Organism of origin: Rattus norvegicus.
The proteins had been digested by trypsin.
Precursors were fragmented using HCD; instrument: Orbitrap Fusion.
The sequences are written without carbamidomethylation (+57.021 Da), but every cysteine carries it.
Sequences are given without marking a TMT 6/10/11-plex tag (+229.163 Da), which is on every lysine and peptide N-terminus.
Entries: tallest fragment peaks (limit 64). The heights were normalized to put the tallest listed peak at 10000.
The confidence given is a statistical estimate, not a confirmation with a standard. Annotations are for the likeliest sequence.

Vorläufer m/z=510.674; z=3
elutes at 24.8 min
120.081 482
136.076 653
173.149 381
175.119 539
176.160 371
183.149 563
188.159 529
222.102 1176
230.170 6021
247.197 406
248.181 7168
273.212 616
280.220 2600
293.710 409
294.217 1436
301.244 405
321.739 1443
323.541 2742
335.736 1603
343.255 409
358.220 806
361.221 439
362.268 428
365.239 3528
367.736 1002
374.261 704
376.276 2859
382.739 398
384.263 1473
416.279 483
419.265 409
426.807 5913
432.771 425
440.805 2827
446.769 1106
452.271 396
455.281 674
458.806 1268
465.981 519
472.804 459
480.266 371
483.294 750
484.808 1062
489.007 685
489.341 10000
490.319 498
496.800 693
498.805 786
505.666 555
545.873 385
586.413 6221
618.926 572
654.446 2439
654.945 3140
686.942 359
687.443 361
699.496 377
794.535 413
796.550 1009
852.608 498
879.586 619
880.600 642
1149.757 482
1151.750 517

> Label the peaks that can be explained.
230.170,intact tag
293.710,y3^2
294.217,b1^2
367.736,b2^2
376.276,y1
472.804,b4^2
489.341,precursor-CH4SO^3
586.413,y3
699.496,y4
796.550,y5
879.586,y6-CH4SO
880.600,b4-CH4SO

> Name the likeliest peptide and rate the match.
1. KM[Oxidation]PLPLK [highly likely, 95%]

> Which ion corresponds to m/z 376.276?
Ion: y1. m/z: 376.276. Corresponds to the last residue (K), charge 1+.

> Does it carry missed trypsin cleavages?
1 missed: after K1.